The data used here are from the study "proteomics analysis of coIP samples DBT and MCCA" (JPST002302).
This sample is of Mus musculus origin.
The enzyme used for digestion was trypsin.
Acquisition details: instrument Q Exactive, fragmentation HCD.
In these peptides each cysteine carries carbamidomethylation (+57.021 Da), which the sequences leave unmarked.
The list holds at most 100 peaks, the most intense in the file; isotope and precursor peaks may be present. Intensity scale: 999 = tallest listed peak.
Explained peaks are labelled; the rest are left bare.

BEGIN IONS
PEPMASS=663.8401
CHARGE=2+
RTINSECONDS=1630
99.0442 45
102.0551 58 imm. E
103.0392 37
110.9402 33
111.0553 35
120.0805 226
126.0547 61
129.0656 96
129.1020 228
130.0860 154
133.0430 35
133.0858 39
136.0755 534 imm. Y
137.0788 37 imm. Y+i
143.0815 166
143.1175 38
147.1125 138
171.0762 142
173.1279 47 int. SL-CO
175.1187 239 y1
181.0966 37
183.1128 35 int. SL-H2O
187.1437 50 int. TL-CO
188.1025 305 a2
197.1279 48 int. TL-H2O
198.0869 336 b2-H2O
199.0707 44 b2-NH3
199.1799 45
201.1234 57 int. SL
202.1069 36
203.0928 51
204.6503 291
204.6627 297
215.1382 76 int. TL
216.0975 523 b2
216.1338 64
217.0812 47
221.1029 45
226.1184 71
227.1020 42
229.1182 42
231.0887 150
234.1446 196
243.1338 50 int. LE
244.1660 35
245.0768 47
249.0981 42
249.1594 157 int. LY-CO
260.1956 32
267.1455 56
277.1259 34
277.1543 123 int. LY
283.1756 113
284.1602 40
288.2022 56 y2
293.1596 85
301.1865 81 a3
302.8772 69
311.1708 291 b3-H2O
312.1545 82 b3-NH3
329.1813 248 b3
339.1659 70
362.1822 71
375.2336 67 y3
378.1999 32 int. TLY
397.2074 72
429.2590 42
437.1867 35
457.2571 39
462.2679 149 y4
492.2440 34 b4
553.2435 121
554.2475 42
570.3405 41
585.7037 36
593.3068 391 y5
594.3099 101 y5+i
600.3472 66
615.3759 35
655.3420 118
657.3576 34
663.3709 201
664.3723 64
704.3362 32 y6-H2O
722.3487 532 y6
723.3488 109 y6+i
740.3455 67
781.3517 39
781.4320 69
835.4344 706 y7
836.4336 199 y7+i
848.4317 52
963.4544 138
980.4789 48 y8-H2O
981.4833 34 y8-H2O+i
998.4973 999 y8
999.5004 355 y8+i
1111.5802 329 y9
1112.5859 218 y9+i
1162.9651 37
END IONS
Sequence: NTLYLEMSSLR
Match probability: 0.99
Other contenders: none found
Chemical formula: C57H95N15O19S; Error: +0.5 ppm